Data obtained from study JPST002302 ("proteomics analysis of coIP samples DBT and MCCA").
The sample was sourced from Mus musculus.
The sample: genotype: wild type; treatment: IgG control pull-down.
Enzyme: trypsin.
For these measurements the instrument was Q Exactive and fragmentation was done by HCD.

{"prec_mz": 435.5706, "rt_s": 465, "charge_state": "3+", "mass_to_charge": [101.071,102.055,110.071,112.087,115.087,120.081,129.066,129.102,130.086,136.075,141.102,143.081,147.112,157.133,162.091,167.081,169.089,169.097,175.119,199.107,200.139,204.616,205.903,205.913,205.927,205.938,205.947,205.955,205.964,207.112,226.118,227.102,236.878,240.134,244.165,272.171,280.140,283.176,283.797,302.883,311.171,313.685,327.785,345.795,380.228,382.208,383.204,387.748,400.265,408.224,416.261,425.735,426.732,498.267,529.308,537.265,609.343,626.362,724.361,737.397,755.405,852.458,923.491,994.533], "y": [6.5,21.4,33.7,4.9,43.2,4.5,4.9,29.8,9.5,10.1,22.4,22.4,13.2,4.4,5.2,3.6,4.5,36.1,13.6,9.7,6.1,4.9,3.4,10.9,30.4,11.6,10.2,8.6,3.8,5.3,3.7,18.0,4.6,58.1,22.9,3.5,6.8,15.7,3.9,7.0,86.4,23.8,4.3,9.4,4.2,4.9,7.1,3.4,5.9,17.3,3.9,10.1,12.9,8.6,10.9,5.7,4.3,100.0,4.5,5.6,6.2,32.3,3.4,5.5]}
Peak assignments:
y(1)+ +K: 147.112
y(2)+ +P: 244.165
y(3)+ +R: 400.265
y(4)+ +E: 529.308
y(5)+ +P: 626.362
y(5)++: 313.685
y(6)+ +E: 755.405
y(7)+ +P: 852.458
y(7)++: 426.732
y(8)+ +A: 923.491
y(9)+ +A: 994.533
b(2)+ +AA: 143.081
b(3)+ +P: 240.134
b(4)+ +A: 311.171
b(5)+ +A: 382.208
y(1)-H2O+: 129.102
y(1)-NH3+: 130.086
y(6)-H2O+: 737.397
a(2)+: 115.087
a(4)+: 283.176
internal-AP-CO: 141.102
internal-AP: 169.097
internal-PE-CO: 199.107
internal-PE: 227.102
internal-PER: 383.204
internal-PAAAP: 408.224
internal-PAAAPE: 537.265
immonium E: 102.055
immonium R-NH3: 112.087
Possible sequences:
#1 AAPAAAPEPERPK - near certain, 99%
Modifications: none; Elemental formula: C57H93N17O18; Share of listed intensity explained: 71%; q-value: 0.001; Source protein: Myosin light chain 3 (Myl3, P09542); Location: 30-42; Protein's organism: Mus musculus; Measured neutral mass: 1303.690 Da; Cleavage: one end was not made by the enzyme; Stretches of unproven order: none